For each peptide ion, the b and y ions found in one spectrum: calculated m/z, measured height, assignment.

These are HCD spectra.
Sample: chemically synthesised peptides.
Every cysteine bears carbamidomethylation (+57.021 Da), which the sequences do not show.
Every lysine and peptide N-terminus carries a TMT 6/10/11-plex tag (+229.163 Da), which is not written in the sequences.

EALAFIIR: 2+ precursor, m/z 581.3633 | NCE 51
803.514/0.04 [y7]  761.440/0.11 [b5]  732.477/0.02 [y6]  619.393/0.03 [y5]  614.371/0.86 [b4]
548.355/0.03 [y4]  543.334/1.00 [b3]  430.250/0.77 [b2]  402.261/0.17 [y7^2+]  401.287/0.04 [y3]
359.213/0.48 [b1]  288.203/0.09 [y2]  175.119/0.70 [y1]

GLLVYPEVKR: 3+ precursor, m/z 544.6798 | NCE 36
1232.756/0.03 [y8]  1119.672/0.11 [y7]  1100.655/0.03 [b8]  1020.604/0.22 [y6]  1001.587/0.12 [b7]
857.541/0.42 [y5]  775.492/0.40 [b5]  760.488/0.04 [y4]  729.460/0.31 [b9^2+]  673.424/0.11 [y9^2+]
631.445/0.05 [y3]  616.882/0.19 [y8^2+]  612.428/1.00 [b4]  560.340/0.12 [y7^2+]  532.377/0.03 [y2]
513.360/0.77 [b3]  510.806/0.18 [y6^2+]  429.274/0.27 [y5^2+]  400.276/0.29 [b2]  316.226/0.59 [y3^2+]
287.192/0.12 [b1]  266.692/0.03 [y2^2+]  175.119/0.51 [y1]

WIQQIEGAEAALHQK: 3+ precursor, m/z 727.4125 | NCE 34
1539.837/0.14 [b12]  1426.753/0.19 [b11]  1355.716/0.10 [b10]  1284.679/0.16 [b9]  1282.695/0.09 [y10]
1155.636/0.13 [b8]  1153.653/0.11 [y9]  1084.599/0.16 [b7]  1027.577/0.26 [b6]  1025.594/0.11 [y7]
902.981/0.11 [b14^2+]  898.535/0.28 [b5]  896.552/0.17 [y6]  882.994/0.07 [y14^2+]  838.952/0.13 [b13^2+]
825.514/0.23 [y5]  785.451/0.57 [b4]  754.477/0.36 [y4]  657.392/0.24 [b3]  641.393/1.00 [y3]
577.330/0.07 [y9^2+]  529.334/0.27 [b2]  513.301/0.09 [y7^2+]  504.334/0.98 [y2]  448.779/0.27 [y6^2+]
416.250/0.13 [b1]  413.261/0.18 [y5^2+]  377.742/0.17 [y4^2+]  376.276/0.66 [y1]  321.200/0.84 [y3^2+]

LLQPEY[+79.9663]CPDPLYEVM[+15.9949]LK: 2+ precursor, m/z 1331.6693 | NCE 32
1609.817/0.03 [y11]  1449.786/0.05 [y10]  1425.632/0.24 [b9]  1237.706/0.24 [y8]  1213.553/0.08 [b7]
1053.522/0.08 [b6]  1039.974/0.02 [y14^2+]  1027.570/0.04 [y6]  864.506/0.05 [y5]  810.492/0.09 [b5]
735.464/0.07 [y4]  681.450/0.02 [b4]  636.395/0.10 [y3]  584.397/1.00 [b3]  489.360/0.15 [y2]
456.338/0.43 [b2]  376.276/0.30 [y1]  343.254/0.29 [b1]

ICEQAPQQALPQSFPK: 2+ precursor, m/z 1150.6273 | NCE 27
1680.858/0.03 [b13]  1593.826/0.05 [b12]  1540.869/0.04 [y12]  1469.831/0.22 [y11]  1368.714/0.50 [b10]
1255.630/0.16 [b9]  1184.593/0.08 [b8]  1116.661/0.08 [y8]  1056.535/0.08 [b7]  1045.624/0.14 [y7]
979.504/0.03 [y15^2+]  932.540/1.00 [y6]  928.476/0.03 [b6]  831.423/0.61 [b5]  760.386/0.20 [b4]
735.419/0.04 [y11^2+]  707.429/0.13 [y4]  632.328/0.09 [b3]  620.397/0.11 [y3]  503.285/0.03 [b2]
473.328/0.75 [y2]  376.276/0.05 [y1]  343.254/0.08 [b1]

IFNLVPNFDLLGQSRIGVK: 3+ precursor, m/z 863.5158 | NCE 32
1872.090/0.02 [y15]  1773.022/0.22 [y14]  1414.858/0.06 [y11]  1402.793/0.03 [b10]  1299.831/0.09 [y10]
1289.709/0.13 [b9]  1186.747/0.10 [y9]  1174.682/0.02 [b8]  1123.647/0.21 [y18^2+]  1107.136/0.04 [b18^2+]
1073.663/0.10 [y8]  1057.602/0.05 [b17^2+]  1050.112/0.10 [y17^2+]  1027.614/0.02 [b7]  1016.641/0.02 [y7]
993.091/0.09 [y16^2+]  972.549/0.05 [b15^2+]  936.549/0.26 [y15^2+]  888.583/0.02 [y6]  887.015/1.00 [y14^2+]
838.488/0.04 [y13^2+]  816.518/0.81 [b5]  781.467/0.06 [y12^2+]  717.450/0.49 [b4]  707.933/0.05 [y11^2+]
650.419/0.61 [y10^2+]  645.450/0.09 [y4]  604.366/0.37 [b3]  593.877/0.04 [y9^2+]  537.335/0.05 [y8^2+]
532.366/0.14 [y3]  490.323/0.16 [b2]  475.344/0.02 [y2]  444.795/0.01 [y6^2+]  401.279/0.01 [y5^2+]
376.276/0.39 [y1]  343.254/0.53 [b1]

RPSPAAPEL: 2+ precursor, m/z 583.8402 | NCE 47
1035.578/0.02 [b8]  809.483/0.34 [b6]  738.446/0.69 [b5]  667.409/0.17 [b4]  597.324/0.01 [y6]
570.356/0.06 [b3]  518.293/0.05 [b8^2+]  483.324/0.03 [b2]  453.772/0.15 [b7^2+]  429.234/0.03 [y4]
405.245/0.40 [b6^2+]  386.271/0.99 [b1]  369.727/1.00 [b5^2+]  358.197/0.56 [y3]  334.208/0.27 [b4^2+]
261.145/0.13 [y2]  132.102/0.21 [y1]

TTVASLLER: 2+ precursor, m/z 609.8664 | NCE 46
888.515/0.08 [y8]  802.487/0.08 [b6]  787.467/0.06 [y7]  689.403/0.52 [b5]  688.399/0.08 [y6]
617.362/0.07 [y5]  602.371/0.53 [b4]  531.334/0.34 [b3]  530.330/0.05 [y4]  432.266/0.28 [b2]
417.246/0.07 [y3]  331.218/0.19 [b1]  304.162/0.09 [y2]  175.119/1.00 [y1]

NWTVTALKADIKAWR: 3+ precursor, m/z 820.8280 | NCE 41
1143.682/0.10 [b14^2+]  1088.641/0.16 [y7]  1017.604/0.13 [y6]  966.096/0.09 [y13^2+]  915.572/0.09 [y12^2+]
902.577/0.63 [y5]  866.038/0.13 [y11^2+]  831.456/0.19 [b5]  789.493/0.06 [y4]  779.953/0.21 [b10^2+]
730.409/0.24 [b4]  723.453/0.05 [y8^2+]  686.921/0.09 [b8^2+]  631.340/0.42 [b3]  530.292/0.36 [b2]
451.792/0.25 [y5^2+]  432.235/0.14 [y3]  361.198/0.09 [y2]  344.213/1.00 [b1]  175.119/0.99 [y1]

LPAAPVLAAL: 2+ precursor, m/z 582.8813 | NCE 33
1033.661/0.01 [b9]  962.624/0.05 [b8]  891.586/0.11 [b7]  778.502/0.81 [b6]  679.434/0.01 [b5]
583.381/0.26 [y6]  582.381/1.00 [b4]  511.344/0.17 [b3]  387.260/0.02 [y4]  343.254/0.28 [b1]
274.176/0.03 [y3]  203.139/0.13 [y2]  132.102/0.06 [y1]